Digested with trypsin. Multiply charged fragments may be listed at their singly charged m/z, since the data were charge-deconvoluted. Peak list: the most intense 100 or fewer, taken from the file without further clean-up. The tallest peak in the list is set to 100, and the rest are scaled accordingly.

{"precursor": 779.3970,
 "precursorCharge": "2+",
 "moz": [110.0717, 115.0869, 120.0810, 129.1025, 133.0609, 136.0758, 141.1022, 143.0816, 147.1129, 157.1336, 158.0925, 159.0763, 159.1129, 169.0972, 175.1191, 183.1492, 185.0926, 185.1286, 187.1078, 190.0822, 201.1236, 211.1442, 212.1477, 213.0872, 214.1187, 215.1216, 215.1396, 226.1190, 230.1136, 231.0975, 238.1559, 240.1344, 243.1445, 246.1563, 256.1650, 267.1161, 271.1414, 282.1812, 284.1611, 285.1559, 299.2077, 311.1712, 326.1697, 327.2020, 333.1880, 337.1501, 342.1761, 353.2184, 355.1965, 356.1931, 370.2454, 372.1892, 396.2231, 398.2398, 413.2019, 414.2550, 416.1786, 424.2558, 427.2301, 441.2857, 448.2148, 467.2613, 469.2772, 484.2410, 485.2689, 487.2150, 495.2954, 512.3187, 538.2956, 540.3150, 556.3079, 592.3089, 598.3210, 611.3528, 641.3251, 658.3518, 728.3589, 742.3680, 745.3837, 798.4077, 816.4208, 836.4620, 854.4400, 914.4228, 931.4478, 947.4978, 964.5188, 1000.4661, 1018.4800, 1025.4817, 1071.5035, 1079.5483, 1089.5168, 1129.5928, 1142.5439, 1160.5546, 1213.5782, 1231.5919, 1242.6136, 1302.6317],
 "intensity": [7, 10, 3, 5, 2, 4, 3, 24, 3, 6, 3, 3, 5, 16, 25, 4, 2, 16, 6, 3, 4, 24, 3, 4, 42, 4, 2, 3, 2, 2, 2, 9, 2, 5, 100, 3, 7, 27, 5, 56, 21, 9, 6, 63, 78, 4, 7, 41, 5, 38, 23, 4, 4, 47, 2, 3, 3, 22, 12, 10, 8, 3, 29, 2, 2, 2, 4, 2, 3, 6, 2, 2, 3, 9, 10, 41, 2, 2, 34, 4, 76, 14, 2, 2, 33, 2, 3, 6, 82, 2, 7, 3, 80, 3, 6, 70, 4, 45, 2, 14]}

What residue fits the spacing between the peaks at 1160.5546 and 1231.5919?
It works out to 71.0373, which fits alanine (A) (residue mass 71.0371).

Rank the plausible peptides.
AALAAAASDASPLDSAR (0.99)

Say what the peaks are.
- 115.0869: a2+
- 143.0816: b2+
- 157.1336: int. AL-CO
- 158.0925: y1-NH3+
- 159.0763: int. AS
- 175.1191: y1+
- 183.1492: int. PL-CO
- 185.0926: int. SP
- 185.1286: int. AL
- 211.1442: int. PL
- 212.1477: int. PL isotope
- 214.1187: int. AAA
- 215.1216: int. AAA isotope
- 230.1136: int. AAS
- 238.1559: b3-H2O+
- 246.1563: y2+
- 256.1650: b3+
- 285.1559: int. AAAA
- 299.2077: a4+
- 326.1697: int. PLD
- 327.2020: b4+
- 333.1880: y3+
- 370.2454: a5+
- 398.2398: b5+
- 413.2019: int. SPLD
- 448.2148: y4+
- 469.2772: b6+
- 484.2410: int. PLDSA
- 512.3187: a7+
- 540.3150: b7+
- 641.3251: y6-NH3+
- 658.3518: y6+
- 728.3589: y7-NH3+
- 742.3680: b9+
- 745.3837: y7+
- 798.4077: y8-H2O+
- 816.4208: y8+
- 914.4228: y9-NH3+
- 931.4478: y9+
- 1000.4661: y10-H2O+
- 1018.4800: y10+
- 1071.5035: y11-H2O+
- 1089.5168: y11+
- 1142.5439: y12-H2O+
- 1160.5546: y12+
- 1213.5782: y13-H2O+
- 1231.5919: y13+
- 1302.6317: y14+

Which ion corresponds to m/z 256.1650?
At m/z 256.1650: b3+, corresponding to the first 3 residues (AAL), charge 1+.